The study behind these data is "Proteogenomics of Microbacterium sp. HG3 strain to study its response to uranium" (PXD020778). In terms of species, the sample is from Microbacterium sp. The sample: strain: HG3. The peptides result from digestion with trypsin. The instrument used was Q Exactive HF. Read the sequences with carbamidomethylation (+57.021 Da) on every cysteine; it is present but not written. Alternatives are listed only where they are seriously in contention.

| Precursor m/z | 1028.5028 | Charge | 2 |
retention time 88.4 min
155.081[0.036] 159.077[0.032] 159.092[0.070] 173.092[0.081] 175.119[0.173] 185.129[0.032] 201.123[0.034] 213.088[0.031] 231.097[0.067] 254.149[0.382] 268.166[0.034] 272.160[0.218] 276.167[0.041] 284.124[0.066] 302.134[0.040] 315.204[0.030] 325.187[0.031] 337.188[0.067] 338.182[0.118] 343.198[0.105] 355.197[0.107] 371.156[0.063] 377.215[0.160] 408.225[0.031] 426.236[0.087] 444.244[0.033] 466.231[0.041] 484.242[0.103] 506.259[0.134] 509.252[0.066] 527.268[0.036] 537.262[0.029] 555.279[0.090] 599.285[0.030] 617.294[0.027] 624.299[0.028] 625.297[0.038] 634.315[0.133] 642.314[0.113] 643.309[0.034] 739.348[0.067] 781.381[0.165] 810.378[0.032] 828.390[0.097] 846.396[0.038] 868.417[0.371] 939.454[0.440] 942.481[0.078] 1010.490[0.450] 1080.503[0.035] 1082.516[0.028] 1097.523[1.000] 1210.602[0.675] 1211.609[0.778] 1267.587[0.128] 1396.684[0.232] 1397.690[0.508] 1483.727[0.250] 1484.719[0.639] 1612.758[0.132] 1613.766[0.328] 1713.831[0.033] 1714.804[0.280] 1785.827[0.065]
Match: ASLATESWLSAASFQETTR
Assignment confidence: 99%
Modifications: none; Formula: C89H138N24O32; Matched intensity: 70%; Cleavages seen: 17 of 18; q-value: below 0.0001; Precursor neutral mass: 2054.991 Da
Assignments:
- 175.119: y1+
- 276.167: y2+
- 377.215: y3+
- 506.259: y4+
- 634.315: y5+
- 781.381: y6+
- 868.417: y7+
- 939.454: y8+
- 1010.490: y9+
- 1097.523: y10+
- 1210.602: y11+
- 1396.684: y12+
- 1483.727: y13+
- 1612.758: y14+
- 159.077: b2+
- 272.160: b3+
- 343.198: b4+
- 444.244: b5+
- 846.396: b8+
- 617.294: y5-NH3+
- 1080.503: y10-NH3+
- 254.149: b3-H2O+
- 325.187: b4-H2O+
- 426.236: b5-H2O+
- 555.279: b6-H2O+
- 642.314: b7-H2O+
- 828.390: b8-H2O+
- 315.204: a4+
- 155.081: int. AT-H2O
- 173.092: int. AT
- 185.129: int. LA
- 201.123: int. SL
- 213.088: int. TE-H2O
- 231.097: int. TE
- 284.124: int. ATE-H2O
- 302.134: int. ATE
- 159.092: imm(W)
- 1211.609: y11+ M+1